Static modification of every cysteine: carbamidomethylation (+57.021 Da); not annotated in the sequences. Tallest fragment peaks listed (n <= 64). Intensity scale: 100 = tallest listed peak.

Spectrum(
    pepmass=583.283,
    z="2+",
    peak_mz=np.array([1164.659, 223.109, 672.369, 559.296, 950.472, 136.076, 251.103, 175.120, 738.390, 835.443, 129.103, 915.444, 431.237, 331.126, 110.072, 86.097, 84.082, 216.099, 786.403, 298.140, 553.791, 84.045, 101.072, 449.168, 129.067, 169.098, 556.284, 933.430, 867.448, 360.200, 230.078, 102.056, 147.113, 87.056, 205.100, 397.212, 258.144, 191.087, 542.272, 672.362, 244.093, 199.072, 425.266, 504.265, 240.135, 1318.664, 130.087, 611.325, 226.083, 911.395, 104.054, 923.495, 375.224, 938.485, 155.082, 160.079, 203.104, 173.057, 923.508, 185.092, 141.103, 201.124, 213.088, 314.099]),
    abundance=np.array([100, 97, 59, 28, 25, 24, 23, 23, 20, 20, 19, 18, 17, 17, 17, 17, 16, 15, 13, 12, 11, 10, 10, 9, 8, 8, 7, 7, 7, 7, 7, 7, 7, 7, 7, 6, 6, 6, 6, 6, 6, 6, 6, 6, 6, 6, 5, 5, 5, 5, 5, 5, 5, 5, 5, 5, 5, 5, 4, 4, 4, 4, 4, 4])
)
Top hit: TNDYLQAGQR
ID confidence: 99%
Next best: none
Molecular formula: C48H76N16O18
Share of listed intensity explained: 28%
Bond coverage: 6 of 9
Organism: Streptomyces rimosus
Order not fixed by the main ion series: T1-N2, Y4-L5, G8-Q9
Identified fragments: y1 = 175.120, y3 = 360.200, y4 = 431.237, y5 = 559.296, y7 = 835.443, y8 = 950.472, b2 = 216.099, b3 = 331.126, y5-NH3 = 542.272, b2-NH3 = 199.072, b3-NH3 = 314.099, Q-NH3 immonium = 84.045, L/I immonium = 86.097, N immonium = 87.056, Q immonium = 101.072, Y immonium = 136.076

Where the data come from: This one is from Streptomyces rimosus subsp. rimosus. Experimental condition: material: cells. The proteins had been digested by trypsin. Recorded on Q Exactive HF. Fragment peaks have been charge-reduced to 1+ wherever their charge could be determined.